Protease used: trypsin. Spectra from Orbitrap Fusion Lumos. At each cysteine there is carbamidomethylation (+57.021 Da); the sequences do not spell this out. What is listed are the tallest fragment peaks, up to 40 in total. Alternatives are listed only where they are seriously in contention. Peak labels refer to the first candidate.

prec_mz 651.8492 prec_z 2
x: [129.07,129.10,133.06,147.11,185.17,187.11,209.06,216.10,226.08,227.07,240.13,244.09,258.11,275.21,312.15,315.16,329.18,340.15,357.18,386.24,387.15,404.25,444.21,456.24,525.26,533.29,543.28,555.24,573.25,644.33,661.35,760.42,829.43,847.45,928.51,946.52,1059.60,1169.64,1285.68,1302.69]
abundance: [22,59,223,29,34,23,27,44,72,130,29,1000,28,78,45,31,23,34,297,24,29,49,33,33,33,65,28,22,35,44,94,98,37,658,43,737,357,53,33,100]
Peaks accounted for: 147.11 y1 | 275.21 y2 | 404.25 y3 | 533.29 y4 | 661.35 y5 | 760.42 y6 | 847.45 y7 | 946.52 y8 | 1059.60 y9 | 244.09 b2 | 357.18 b3 | 456.24 b4 | 543.28 b5 | 129.10 y1-H2O | 386.24 y3-H2O | 644.33 y5-NH3 | 829.43 y7-H2O | 928.51 y8-H2O | 1169.64 y10-H2O | 226.08 b2-H2O | 227.07 b2-NH3 | 340.15 b3-NH3 | 525.26 b5-H2O | 216.10 a2 | 329.18 a3 | 1302.69 parent | 187.11 internal-VS | 258.11 internal-QE | 315.16 internal-SVQ | 444.21 internal-SVQE
Candidate sequences:
1. DQIVSVQEEKK [high, 99%]
Chemical formula: C55H95N15O21 | Calculated monoisotopic mass: 1301.6827 Da | Precursor mass error: +0.9 ppm | Backbone bonds with an ion: 9 of 10